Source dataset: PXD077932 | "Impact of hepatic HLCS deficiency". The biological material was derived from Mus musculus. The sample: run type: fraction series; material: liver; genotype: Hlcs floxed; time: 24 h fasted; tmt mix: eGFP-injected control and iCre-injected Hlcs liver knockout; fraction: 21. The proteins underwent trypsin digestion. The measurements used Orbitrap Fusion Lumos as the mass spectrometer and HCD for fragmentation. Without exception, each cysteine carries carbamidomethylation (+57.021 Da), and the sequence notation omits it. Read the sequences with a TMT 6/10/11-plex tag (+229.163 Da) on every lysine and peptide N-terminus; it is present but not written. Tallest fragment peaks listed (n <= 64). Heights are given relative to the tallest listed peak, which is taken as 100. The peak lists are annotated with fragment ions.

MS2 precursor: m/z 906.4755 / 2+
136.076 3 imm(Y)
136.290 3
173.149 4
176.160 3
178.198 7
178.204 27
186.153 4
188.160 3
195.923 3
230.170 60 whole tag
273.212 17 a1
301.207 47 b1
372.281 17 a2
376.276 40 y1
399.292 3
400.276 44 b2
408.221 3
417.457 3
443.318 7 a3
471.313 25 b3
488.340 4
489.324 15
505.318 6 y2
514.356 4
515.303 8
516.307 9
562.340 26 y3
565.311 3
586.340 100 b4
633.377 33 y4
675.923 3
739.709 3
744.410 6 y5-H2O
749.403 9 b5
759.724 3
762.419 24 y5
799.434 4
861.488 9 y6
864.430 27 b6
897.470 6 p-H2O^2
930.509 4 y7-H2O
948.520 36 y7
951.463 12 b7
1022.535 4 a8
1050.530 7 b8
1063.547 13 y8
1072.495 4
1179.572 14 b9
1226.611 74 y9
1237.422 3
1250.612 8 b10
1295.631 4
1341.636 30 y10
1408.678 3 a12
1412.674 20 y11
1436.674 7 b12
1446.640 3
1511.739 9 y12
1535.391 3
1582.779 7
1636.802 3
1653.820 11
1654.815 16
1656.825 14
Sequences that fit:
1) AVAN[+0.9840]YDSVEAGEK - 99%
Precursor error: +0.5 ppm | Matched intensity: 80% | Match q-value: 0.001 | Protein match: Peroxisomal multifunctional enzyme type 2 (Hsd17b4, P51660) | Position in protein: 69-81 | Order not fixed by the main ion series: none